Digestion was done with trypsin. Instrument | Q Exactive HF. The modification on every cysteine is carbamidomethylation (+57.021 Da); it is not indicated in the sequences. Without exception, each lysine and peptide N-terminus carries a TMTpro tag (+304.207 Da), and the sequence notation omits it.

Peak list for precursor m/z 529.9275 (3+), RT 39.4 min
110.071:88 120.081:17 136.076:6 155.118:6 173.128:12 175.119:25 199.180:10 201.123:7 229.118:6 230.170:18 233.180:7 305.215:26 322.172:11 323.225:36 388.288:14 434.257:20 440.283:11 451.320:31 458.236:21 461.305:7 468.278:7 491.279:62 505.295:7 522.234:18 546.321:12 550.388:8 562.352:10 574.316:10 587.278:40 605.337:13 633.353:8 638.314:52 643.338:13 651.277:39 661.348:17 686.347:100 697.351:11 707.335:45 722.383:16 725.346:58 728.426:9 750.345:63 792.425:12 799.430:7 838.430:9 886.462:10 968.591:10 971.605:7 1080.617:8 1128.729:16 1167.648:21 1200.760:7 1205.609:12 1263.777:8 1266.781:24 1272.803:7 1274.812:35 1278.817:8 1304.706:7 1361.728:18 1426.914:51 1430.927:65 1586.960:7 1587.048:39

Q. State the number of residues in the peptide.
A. Length: 11 residues.

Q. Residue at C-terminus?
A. Arginine, i.e. R.

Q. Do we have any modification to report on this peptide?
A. Yes, this peptide carries oxidation on M3 and oxidation on M9.

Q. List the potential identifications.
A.
1) EGM(ox)SIVEAM(ox)ER | 99%

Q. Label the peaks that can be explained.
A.
y(1)	175.119
cleaved tag	305.215
b(1)	434.257
y(4)-CH4SO	458.236
b(2)	491.279
y(4)	522.234
b(3)-CH4SO	574.316
y(5)-CH4SO	587.278
b(3)	638.314
y(5)	651.277
b(4)-CH4SO	661.348
y(6)-CH4SO	686.347
a(4)	697.351
b(4)-H2O	707.335
b(4)	725.346
y(6)	750.345
y(7)-CH4SO	799.430
b(5)	838.430
y(8)-CH4SO	886.462

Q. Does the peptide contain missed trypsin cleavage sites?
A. Count: 0.

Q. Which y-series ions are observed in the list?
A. y1, y4, y5 and y6.

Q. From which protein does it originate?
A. Peptidyl-prolyl cis-trans isomerase A (Ppia, P10111), residues 134 to 144 (shared; other genes: 1).

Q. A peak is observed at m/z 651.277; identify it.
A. It is y(5) at m/z 651.277: the last 5 residues (EAMER), charge 1+.